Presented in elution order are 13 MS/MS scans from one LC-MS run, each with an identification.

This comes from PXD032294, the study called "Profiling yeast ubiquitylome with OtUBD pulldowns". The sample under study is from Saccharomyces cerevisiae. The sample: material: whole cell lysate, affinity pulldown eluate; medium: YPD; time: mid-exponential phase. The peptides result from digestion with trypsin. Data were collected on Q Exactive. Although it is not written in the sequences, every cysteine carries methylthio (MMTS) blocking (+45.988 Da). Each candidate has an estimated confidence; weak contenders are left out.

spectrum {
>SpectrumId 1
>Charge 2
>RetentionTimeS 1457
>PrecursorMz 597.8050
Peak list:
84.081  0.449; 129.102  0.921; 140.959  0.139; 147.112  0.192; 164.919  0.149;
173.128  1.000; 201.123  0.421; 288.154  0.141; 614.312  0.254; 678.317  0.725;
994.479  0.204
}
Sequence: SISTKPEAM[Oxidation]SK
Posterior probability: 0.90
Interpreted peaks: 147.112: y(1)+ +K | 678.317: y(6)+ | 994.479: y(9)+ +STK | 201.123: b(2)+ +SI | 288.154: b(3)+ +S | 129.102: y(1)-H2O+ | 614.312: y(6)-CH4SO+ | 173.128: a(2)+ | 84.081: imm K-NH3

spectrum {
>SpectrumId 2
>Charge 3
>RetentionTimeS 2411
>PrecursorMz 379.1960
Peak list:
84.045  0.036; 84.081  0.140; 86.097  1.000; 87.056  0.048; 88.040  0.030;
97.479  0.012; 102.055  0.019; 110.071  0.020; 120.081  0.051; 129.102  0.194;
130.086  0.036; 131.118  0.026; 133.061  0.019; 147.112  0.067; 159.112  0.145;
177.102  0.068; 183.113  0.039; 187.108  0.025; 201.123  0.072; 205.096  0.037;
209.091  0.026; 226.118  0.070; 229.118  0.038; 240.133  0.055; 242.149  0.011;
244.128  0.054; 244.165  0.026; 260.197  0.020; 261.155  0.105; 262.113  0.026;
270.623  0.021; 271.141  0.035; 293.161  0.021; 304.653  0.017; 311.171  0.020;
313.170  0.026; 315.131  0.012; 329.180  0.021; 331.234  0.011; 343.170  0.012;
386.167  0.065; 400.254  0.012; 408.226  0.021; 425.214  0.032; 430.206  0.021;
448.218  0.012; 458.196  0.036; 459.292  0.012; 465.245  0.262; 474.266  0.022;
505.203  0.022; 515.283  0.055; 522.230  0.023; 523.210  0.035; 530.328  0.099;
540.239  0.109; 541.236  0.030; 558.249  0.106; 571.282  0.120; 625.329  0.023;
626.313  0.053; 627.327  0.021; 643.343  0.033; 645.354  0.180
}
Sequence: EKANDIGFNK
Posterior probability: 0.99
Interpreted peaks: 147.112: y(1)+ +K | 261.155: y(2)+ +N | 408.226: y(3)+ +F | 465.245: y(4)+ +G | 329.180: b(3)+ +EKA | 558.249: b(5)+ +ND | 129.102: y(1)-H2O+ | 130.086: y(1)-NH3+ | 244.128: y(2)-NH3+ | 448.218: y(4)-NH3+ | 240.133: b(2)-H2O+ | 311.171: b(3)-H2O+ | 425.214: b(4)-H2O+ | 540.239: b(5)-H2O+ | 270.623: b(5)-H2O++ | 102.055: a(1)+ | 177.102: internal GF-CO | 201.123: internal DI-CO | 205.096: internal GF | 229.118: internal DI | 84.045: imm E-H2O | 84.081: imm K-NH3 | 86.097: imm L/I | 87.056: imm N | 88.040: imm D | 120.081: imm F

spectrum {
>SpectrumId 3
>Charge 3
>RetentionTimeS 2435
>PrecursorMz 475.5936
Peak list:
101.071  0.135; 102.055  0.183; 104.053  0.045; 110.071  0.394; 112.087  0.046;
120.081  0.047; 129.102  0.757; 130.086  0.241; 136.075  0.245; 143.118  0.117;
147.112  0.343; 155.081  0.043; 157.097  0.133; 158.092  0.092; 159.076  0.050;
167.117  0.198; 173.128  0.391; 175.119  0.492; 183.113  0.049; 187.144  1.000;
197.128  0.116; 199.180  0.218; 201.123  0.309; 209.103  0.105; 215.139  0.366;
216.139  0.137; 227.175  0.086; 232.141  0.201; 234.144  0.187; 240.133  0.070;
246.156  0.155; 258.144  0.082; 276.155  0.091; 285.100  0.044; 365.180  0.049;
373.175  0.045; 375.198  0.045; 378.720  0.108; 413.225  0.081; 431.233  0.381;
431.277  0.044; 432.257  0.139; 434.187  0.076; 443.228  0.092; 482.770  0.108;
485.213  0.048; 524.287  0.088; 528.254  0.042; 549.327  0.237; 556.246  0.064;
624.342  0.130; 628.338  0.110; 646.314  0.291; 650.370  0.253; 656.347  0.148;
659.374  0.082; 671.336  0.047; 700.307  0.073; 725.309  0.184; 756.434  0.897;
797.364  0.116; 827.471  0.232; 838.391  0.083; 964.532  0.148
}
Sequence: LSIM[Oxidation]HAPSARPTK
Posterior probability: 0.99
Interpreted peaks: 147.112: y(1)+ +K | 756.434: y(7)+ | 378.720: y(7)++ | 827.471: y(8)+ +A | 964.532: y(9)+ +H | 482.770: y(9)++ | 656.347: y(12)++ +SIM[Oxidation] | 201.123: b(2)+ +LS | 129.102: y(1)-H2O+ | 130.086: y(1)-NH3+ | 624.342: y(12)-CH4SO++ | 183.113: b(2)-H2O+ | 443.228: b(4)-H2O+ | 173.128: a(2)+ | 485.213: internal SIM[Oxidation]H | 104.053: imm M | 110.071: imm H | 112.087: imm R-NH3

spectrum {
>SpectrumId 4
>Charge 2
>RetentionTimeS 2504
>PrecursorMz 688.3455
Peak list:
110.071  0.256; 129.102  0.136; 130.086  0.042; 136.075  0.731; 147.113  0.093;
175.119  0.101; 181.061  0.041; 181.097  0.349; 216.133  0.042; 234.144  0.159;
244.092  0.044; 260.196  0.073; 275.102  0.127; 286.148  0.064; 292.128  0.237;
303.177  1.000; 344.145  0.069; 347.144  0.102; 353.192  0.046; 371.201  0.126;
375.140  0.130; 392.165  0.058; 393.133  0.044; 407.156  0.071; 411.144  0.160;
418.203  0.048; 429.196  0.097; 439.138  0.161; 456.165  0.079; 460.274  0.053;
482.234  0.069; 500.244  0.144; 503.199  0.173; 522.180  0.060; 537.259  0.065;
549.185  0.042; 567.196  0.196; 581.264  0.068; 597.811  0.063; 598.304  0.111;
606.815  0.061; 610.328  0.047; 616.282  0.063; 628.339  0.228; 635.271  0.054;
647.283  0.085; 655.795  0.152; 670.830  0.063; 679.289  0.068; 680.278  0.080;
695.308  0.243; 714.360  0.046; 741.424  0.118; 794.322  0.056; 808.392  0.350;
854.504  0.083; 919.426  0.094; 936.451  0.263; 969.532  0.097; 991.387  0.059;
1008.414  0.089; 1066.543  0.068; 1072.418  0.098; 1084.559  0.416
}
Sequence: YQDDLIKEHSK
Posterior probability: 0.99
Interpreted peaks: 147.113: y(1)+ +K | 234.144: y(2)+ +S | 371.201: y(3)+ +H | 500.244: y(4)+ +E | 628.339: y(5)+ +K | 741.424: y(6)+ +I | 854.504: y(7)+ +L | 969.532: y(8)+ +D | 1084.559: y(9)+ +D | 606.815: y(10)++ +Q | 292.128: b(2)+ +YQ | 407.156: b(3)+ +D | 522.180: b(4)+ +D | 635.271: b(5)+ +L | 129.102: y(1)-H2O+ | 130.086: y(1)-NH3+ | 216.133: y(2)-H2O+ | 353.192: y(3)-H2O+ | 482.234: y(4)-H2O+ | 610.328: y(5)-H2O+ | 1066.543: y(9)-H2O+ | 597.811: y(10)-H2O++ | 598.304: y(10)-NH3++ | 275.102: b(2)-NH3+ | 244.092: internal QD | 344.145: internal DDL | 110.071: imm H | 136.075: imm Y

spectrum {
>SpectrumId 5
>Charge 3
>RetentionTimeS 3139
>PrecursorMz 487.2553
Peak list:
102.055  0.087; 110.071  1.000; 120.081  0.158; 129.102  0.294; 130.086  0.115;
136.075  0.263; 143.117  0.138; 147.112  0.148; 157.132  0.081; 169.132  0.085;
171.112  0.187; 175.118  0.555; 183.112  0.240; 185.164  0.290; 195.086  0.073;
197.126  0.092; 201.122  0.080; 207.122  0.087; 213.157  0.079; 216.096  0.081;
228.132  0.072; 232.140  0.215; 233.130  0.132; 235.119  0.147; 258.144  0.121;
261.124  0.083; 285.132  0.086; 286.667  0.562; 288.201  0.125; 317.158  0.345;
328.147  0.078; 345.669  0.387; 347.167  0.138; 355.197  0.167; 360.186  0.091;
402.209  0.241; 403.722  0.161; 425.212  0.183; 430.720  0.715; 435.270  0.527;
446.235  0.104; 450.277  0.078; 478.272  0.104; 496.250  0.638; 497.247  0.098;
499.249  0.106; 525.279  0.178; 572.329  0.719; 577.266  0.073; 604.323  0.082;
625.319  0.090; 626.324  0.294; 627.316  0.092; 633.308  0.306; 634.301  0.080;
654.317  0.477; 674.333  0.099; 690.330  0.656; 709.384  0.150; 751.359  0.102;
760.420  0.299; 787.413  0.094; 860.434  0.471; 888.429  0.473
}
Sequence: [Gln->pyro-Glu]-QVTGREPHHFLR
Posterior probability: 0.99
Interpreted peaks: 175.118: y(1)+ +R | 288.201: y(2)+ +L | 435.270: y(3)+ +F | 572.329: y(4)+ +H | 286.667: y(4)++ | 709.384: y(5)+ +H | 355.197: y(5)++ | 403.722: y(6)++ +P | 525.279: b(5)+ | 654.317: b(6)+ +E | 888.429: b(8)+ +PH | 183.112: a(2)+ | 626.324: a(6)+ | 860.434: a(8)+ | 258.144: internal VTG | 102.055: imm E | 110.071: imm H | 120.081: imm F

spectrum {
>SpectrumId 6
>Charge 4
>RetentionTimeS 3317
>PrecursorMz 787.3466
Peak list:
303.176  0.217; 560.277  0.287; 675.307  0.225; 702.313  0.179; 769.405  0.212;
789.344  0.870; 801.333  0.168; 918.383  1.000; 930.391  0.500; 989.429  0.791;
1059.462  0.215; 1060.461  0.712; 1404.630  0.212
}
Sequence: EKDTDQNLDGKNQEEDVQAAENDEQQR
Posterior probability: 0.90
Interpreted peaks: 303.176: y(2)+ +QR | 560.277: y(4)+ +EQ | 675.307: y(5)+ +D | 789.344: y(6)+ +N | 918.383: y(7)+ +E | 989.429: y(8)+ +A | 1060.461: y(9)+ +A | 1059.462: b(9)+ | 930.391: b(16)++

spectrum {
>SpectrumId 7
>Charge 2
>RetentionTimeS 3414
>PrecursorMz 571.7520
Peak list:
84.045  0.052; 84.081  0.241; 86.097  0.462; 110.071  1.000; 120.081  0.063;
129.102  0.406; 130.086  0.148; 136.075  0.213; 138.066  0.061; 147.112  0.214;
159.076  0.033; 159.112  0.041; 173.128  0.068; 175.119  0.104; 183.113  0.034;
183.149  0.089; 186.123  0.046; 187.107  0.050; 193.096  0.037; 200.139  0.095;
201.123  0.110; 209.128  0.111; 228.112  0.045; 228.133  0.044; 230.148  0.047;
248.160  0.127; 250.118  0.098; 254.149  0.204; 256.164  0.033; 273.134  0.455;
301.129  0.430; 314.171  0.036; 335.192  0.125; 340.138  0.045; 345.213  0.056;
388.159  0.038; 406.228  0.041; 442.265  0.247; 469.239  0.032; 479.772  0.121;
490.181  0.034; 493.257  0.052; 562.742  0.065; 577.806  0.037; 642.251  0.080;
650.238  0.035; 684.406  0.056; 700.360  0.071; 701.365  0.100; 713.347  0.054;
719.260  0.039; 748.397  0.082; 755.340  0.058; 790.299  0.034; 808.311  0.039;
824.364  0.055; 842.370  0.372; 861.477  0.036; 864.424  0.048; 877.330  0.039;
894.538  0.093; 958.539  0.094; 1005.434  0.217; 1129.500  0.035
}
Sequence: HYSLCSASTK
Posterior probability: 0.99
Interpreted peaks: 147.112: y(1)+ +K | 248.160: y(2)+ +T | 335.192: y(3)+ +S | 406.228: y(4)+ +A | 493.257: y(5)+ +S | 642.251: y(6)+ +C | 755.340: y(7)+ +L | 842.370: y(8)+ +S | 1005.434: y(9)+ +Y | 301.129: b(2)+ +HY | 388.159: b(3)+ +S | 650.238: b(5)+ +LC | 808.311: b(7)+ +SA | 129.102: y(1)-H2O+ | 130.086: y(1)-NH3+ | 230.148: y(2)-H2O+ | 824.364: y(8)-H2O+ | 719.260: b(6)-H2O+ | 790.299: b(7)-H2O+ | 877.330: b(8)-H2O+ | 273.134: a(2)+ | 562.742: parent-H2O++ | 159.076: internal SA | 173.128: internal SL-CO | 183.113: internal SL-H2O | 201.123: internal SL | 84.081: imm K-NH3 | 86.097: imm L/I | 110.071: imm H | 136.075: imm Y

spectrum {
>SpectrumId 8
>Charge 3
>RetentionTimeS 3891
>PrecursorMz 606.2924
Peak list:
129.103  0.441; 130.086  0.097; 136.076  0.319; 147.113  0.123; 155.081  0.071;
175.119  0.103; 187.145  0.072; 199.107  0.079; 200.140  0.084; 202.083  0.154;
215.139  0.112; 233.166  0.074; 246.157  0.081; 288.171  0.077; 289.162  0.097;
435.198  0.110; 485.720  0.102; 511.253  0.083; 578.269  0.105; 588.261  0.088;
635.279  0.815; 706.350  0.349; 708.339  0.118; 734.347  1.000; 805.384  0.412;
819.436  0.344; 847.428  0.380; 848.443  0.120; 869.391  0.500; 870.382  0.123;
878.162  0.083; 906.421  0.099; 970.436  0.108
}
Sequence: RGYEEVITPNM[Oxidation]YNSK
Posterior probability: 0.90
Interpreted peaks: 147.113: y(1)+ +K | 511.253: y(4)+ +YNS | 869.391: y(7)+ +PNM[Oxidation] | 435.198: y(7)++ | 970.436: y(8)+ +T | 485.720: y(8)++ | 635.279: b(5)+ | 734.347: b(6)+ +V | 847.428: b(7)+ +I | 129.103: y(1)-H2O+ | 130.086: y(1)-NH3+ | 805.384: y(7)-CH4SO+ | 706.350: a(6)+ | 819.436: a(7)+ | 187.145: internal IT-CO | 199.107: internal TP | 202.083: internal NS | 215.139: internal IT | 136.076: imm Y

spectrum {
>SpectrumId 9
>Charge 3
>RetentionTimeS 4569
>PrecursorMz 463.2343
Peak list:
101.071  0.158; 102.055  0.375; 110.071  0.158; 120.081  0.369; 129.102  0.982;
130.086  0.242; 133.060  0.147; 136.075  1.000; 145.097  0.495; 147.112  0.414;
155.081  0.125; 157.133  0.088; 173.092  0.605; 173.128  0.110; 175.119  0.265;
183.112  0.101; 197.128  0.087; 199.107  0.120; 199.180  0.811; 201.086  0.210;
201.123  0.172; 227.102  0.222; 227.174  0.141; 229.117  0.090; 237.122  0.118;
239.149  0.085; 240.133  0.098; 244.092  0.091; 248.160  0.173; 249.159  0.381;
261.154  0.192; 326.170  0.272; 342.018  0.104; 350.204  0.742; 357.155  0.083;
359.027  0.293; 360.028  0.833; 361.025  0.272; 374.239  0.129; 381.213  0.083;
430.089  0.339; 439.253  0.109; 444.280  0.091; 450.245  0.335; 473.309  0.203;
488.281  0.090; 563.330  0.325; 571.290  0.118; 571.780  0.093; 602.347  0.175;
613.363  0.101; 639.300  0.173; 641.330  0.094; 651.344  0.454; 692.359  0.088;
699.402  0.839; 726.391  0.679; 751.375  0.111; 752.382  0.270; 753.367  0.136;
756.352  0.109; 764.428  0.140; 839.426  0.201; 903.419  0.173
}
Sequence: IDQKFDLM[Oxidation]YAK
Posterior probability: 0.99
Interpreted peaks: 147.112: y(1)+ +K | 381.213: y(3)+ +YA | 641.330: y(5)+ +LM[Oxidation] | 756.352: y(6)+ +D | 903.419: y(7)+ +F | 229.117: b(2)+ +ID | 129.102: y(1)-H2O+ | 130.086: y(1)-NH3+ | 692.359: y(6)-CH4SO+ | 839.426: y(7)-CH4SO+ | 571.290: y(9)-H2O++ | 571.780: y(9)-NH3++ | 201.123: a(2)+ | 101.071: imm Q | 120.081: imm F | 136.075: imm Y

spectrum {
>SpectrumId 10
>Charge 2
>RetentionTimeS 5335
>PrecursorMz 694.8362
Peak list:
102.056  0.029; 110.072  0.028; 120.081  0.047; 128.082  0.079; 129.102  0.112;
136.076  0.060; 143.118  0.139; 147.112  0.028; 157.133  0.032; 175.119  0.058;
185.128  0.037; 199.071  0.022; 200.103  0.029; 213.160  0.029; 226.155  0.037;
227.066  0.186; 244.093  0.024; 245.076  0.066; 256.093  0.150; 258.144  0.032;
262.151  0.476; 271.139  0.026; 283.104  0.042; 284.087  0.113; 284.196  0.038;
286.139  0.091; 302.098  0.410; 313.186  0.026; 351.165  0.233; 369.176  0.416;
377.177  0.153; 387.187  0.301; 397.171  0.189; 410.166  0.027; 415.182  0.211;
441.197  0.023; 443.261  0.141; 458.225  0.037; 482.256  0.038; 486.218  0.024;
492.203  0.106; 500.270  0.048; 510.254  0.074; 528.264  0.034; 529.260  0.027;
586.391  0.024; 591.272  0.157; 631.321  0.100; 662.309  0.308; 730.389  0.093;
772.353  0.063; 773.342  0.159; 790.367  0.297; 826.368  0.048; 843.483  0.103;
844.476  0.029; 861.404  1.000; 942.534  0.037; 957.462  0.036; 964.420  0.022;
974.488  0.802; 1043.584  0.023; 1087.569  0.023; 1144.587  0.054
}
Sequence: EDGIIAQAVDDSR
Posterior probability: 0.99
Interpreted peaks: 175.119: y(1)+ +R | 262.151: y(2)+ +S | 377.177: y(3)+ +D | 492.203: y(4)+ +D | 591.272: y(5)+ +V | 662.309: y(6)+ +A | 790.367: y(7)+ +Q | 861.404: y(8)+ +A | 974.488: y(9)+ +I | 1087.569: y(10)+ +I | 1144.587: y(11)+ +G | 245.076: b(2)+ +ED | 302.098: b(3)+ +G | 415.182: b(4)+ +I | 528.264: b(5)+ +I | 772.353: y(7)-H2O+ | 773.342: y(7)-NH3+ | 957.462: y(9)-NH3+ | 227.066: b(2)-H2O+ | 284.087: b(3)-H2O+ | 397.171: b(4)-H2O+ | 510.254: b(5)-H2O+ | 102.056: a(1)+ | 387.187: a(4)+ | 500.270: a(5)+ | 157.133: internal IA-CO | 185.128: internal IA | 200.103: internal AQ | 271.139: internal AQA | 284.196: internal GII | 286.139: internal DGI | 313.186: internal IAQ

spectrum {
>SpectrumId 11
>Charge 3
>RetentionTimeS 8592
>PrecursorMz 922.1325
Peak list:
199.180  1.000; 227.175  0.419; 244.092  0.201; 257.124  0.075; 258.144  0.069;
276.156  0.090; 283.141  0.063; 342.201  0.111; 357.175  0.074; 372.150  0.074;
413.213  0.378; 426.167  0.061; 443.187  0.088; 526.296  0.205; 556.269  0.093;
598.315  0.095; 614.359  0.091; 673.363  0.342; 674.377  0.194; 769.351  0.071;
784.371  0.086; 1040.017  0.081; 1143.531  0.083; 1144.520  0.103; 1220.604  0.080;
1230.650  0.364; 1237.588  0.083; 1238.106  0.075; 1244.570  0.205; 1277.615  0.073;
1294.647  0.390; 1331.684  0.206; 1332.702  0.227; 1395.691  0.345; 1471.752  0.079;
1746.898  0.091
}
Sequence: IIDQQTWFTHVTPYM[Oxidation]TIFLHEK
Posterior probability: 0.90
Interpreted peaks: 276.156: y(2)+ +EK | 413.213: y(3)+ +H | 526.296: y(4)+ +L | 673.363: y(5)+ +F | 1294.647: y(10)+ | 1395.691: y(11)+ +T | 227.175: b(2)+ +II | 342.201: b(3)+ +D | 598.315: b(5)+ +QQ | 258.144: y(2)-H2O+ | 1230.650: y(10)-CH4SO+ | 1277.615: y(10)-NH3+ | 199.180: a(2)+ | 244.092: internal DQ | 257.124: internal QQ | 357.175: internal IDQ | 372.150: internal DQQ | 769.351: internal PYM[Oxidation]TIF

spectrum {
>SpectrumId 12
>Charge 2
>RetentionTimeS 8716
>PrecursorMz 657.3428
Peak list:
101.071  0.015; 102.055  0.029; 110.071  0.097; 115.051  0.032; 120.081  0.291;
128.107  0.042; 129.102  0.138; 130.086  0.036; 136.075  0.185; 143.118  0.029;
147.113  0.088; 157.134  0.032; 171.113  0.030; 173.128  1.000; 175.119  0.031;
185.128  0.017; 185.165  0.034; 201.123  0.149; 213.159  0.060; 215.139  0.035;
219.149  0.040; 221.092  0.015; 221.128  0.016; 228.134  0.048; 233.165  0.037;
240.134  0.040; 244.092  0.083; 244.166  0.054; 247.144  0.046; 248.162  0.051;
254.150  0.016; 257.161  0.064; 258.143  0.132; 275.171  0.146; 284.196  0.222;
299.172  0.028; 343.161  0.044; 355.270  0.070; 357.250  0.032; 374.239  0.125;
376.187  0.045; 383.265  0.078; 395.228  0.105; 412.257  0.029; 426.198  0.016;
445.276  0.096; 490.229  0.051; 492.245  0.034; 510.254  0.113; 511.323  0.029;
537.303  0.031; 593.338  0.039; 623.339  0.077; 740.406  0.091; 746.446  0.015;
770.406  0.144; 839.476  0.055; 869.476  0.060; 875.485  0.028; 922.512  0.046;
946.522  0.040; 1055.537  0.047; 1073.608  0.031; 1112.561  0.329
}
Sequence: YGFAEELFLPK
Posterior probability: 0.90
Interpreted peaks: 147.113: y(1)+ +K | 244.166: y(2)+ +P | 357.250: y(3)+ +L | 746.446: y(6)+ +ELF | 875.485: y(7)+ +E | 946.522: y(8)+ +A | 221.092: b(2)+ +YG | 129.102: y(1)-H2O+ | 130.086: y(1)-NH3+ | 102.055: imm E | 120.081: imm F | 136.075: imm Y

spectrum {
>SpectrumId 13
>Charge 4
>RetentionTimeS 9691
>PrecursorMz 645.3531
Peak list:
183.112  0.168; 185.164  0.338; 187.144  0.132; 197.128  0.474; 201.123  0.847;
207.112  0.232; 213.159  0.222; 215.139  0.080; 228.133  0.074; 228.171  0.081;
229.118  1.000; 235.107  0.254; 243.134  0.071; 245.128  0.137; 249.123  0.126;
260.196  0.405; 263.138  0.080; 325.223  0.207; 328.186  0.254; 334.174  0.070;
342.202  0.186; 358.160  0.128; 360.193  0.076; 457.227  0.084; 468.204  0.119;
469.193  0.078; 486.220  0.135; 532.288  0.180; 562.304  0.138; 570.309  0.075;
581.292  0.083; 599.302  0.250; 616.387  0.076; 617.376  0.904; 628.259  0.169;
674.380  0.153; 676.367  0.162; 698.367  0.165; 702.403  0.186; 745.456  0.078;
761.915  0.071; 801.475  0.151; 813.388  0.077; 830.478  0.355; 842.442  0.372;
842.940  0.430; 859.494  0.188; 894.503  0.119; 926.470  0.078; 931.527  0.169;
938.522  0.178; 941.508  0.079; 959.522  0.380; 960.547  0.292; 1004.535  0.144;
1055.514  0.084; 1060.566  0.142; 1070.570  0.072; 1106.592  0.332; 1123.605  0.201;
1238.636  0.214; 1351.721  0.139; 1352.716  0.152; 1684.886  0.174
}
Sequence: QIEDLVPVYAVLDYTNSEIIKR
Posterior probability: 0.90
Interpreted peaks: 745.456: y(6)+ | 859.494: y(7)+ +N | 960.547: y(8)+ +T | 1123.605: y(9)+ +Y | 562.304: y(9)++ | 1238.636: y(10)+ +D | 1351.721: y(11)+ +L | 676.367: y(11)++ | 1684.886: y(14)+ +YAV | 842.940: y(14)++ | 486.220: b(4)+ | 599.302: b(5)+ +L | 698.367: b(6)+ +V | 894.503: b(8)+ +PV | 1106.592: y(9)-NH3+ | 468.204: b(4)-H2O+ | 469.193: b(4)-NH3+ | 581.292: b(5)-H2O+ | 328.186: internal DLV | 334.174: internal VYA | 358.160: internal IED | 360.193: internal PVY | 457.227: internal EDLV | 1352.716: y(11)+ isotope